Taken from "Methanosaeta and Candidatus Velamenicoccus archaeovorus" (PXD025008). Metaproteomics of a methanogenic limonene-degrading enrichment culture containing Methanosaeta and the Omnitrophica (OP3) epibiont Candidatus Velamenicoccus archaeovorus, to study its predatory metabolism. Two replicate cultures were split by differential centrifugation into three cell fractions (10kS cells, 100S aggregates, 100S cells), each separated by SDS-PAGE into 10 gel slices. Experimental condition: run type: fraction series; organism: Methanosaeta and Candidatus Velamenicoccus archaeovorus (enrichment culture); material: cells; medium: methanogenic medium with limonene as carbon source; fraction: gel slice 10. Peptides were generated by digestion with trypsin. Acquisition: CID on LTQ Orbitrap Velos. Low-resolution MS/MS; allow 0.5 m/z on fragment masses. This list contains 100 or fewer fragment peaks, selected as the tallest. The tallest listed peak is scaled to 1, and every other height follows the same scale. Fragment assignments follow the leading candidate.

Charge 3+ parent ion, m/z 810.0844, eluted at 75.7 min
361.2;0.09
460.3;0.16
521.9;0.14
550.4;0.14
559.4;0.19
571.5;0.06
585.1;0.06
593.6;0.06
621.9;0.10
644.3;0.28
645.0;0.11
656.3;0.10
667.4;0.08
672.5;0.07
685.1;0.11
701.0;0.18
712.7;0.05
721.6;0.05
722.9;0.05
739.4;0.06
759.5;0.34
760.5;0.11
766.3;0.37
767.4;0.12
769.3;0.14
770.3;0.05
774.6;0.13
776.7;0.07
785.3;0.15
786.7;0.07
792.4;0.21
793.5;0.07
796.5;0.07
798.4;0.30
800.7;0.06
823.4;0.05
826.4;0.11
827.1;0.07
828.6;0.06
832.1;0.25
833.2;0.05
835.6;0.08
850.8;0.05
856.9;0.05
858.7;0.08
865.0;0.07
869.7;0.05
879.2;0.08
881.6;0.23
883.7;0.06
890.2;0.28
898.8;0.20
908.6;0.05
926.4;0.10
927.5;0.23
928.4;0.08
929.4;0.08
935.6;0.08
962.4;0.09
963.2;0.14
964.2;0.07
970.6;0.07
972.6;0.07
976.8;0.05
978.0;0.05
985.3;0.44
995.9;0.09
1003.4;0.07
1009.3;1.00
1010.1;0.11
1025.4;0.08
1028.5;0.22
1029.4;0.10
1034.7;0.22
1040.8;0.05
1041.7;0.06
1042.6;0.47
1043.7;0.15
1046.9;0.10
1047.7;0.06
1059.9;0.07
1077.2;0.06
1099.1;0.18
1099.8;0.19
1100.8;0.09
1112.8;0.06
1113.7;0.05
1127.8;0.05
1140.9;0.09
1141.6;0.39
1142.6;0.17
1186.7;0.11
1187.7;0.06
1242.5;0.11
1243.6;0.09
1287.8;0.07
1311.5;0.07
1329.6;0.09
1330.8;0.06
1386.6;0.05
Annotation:
m/z 1042.6: y10
m/z 985.3: b18++
m/z 1141.6: b9
m/z 766.3: b6
m/z 759.5: y7
m/z 644.3: y13++
m/z 832.1: y16++
m/z 881.6: y17++
m/z 1028.5: b8
m/z 1034.7: b19++
m/z 559.4: y5
m/z 1099.8: y11
m/z 1099.1: b20++
m/z 701.0: y14++
m/z 1142.6: b9 iso1
m/z 460.3: y4
m/z 1043.7: y10 iso1
m/z 550.4: y11++
m/z 521.9: y10++
m/z 774.6: y15++
m/z 767.4: b6 iso1
m/z 685.1: b12-H2O++
m/z 1242.5: b10
m/z 1186.7: y12
m/z 760.5: y7 iso1
m/z 1029.4: b8 iso1
m/z 1100.8: y11 iso1
m/z 1243.6: b10 iso1
m/z 1329.6: b11
m/z 995.9: y19++
m/z 361.2: y3
m/z 835.6: b15++
m/z 858.7: y8
m/z 667.4: b5
m/z 935.6: b17++
m/z 672.5: y6
m/z 1287.8: y13
m/z 1330.8: b11 iso1
m/z 1187.7: y12 iso1
m/z 1127.8: b21++
Likeliest peptide: FYQDLVDFITSGPSVSLVVEGR
Confidence in the match: 0.99
Also possible: nothing close
Mods: none
Molecular formula: C111H170N26O35
Cleavages seen: 17 of 21
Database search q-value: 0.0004
Order not fixed by the main ion series: F1-Q3, D4-L5, P13-S14